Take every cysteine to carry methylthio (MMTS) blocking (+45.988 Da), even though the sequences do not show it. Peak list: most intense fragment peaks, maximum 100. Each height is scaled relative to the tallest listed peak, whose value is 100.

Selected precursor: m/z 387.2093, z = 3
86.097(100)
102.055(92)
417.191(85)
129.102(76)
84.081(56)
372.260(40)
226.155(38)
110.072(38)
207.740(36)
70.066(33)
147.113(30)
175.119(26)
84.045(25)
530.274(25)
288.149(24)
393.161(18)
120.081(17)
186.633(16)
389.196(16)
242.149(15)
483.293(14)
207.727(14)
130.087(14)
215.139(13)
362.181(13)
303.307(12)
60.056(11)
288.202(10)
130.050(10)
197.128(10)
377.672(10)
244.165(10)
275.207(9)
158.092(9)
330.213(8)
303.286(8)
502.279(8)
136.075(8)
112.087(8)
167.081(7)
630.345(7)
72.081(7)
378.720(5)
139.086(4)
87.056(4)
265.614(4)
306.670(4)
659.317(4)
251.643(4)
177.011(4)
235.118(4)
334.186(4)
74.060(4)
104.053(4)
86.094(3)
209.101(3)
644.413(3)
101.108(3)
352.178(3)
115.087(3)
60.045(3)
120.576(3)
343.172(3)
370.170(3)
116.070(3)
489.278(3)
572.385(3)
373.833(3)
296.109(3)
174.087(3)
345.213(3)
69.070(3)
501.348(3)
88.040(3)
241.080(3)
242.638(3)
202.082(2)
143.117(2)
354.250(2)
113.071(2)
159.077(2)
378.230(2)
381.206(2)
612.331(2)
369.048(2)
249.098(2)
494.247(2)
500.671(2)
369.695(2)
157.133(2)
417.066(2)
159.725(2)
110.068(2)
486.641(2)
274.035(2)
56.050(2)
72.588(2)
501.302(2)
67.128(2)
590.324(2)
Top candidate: RMEIEEPKK - very strong
Molecular formula: C49H86N14O16S; Precursor error: -0.5 ppm; Explained intensity: 61%; Bond coverage: 7 of 8; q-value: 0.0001; Protein match: GTP-binding protein 4 (Gtpbp4, Q99ME9); Organism: Mus musculus; Observed mass: 1158.606 Da
Peak annotations:
- 86.097: imm. L/I
- 102.055: imm. E
- 417.191: b3
- 129.102: y1-H2O
- 84.081: imm. K-NH3
- 372.260: y3
- 70.066: imm. P
- 147.113: y1
- 84.045: imm. E-H2O
- 530.274: b4
- 288.149: b2
- 186.633: y3^2+
- 389.196: a3
- 242.149: y4-H2O^2+
- 483.293: y4-H2O
- 130.087: y1-NH3
- 275.207: y2
- 502.279: a4
- 112.087: imm. R-NH3
- 630.345: y5
- 306.670: y5-H2O^2+
- 659.317: b5
- 74.060: y1^2+
- 104.053: imm. M
- 209.101: b3^2+
- 101.108: imm. K
- 354.250: y3-H2O
- 381.206: precursor-H2O^3+
- 612.331: y5-H2O
- 501.302: y4

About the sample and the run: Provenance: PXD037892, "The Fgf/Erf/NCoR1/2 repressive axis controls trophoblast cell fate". Origin (species): Mus musculus. Recorded for this sample: strain: TSGFP trophoblast stem cell line; material: trophoblast stem cells; genotype: Tbl1x-3xFlag overexpression; treatment: PD0325901; dose: 3 µM; extract: anti-FLAG co-immunoprecipitation of nuclear extract, on-bead digest; method: Q Exactive HF. The digesting enzyme was trypsin. These are HCD spectra.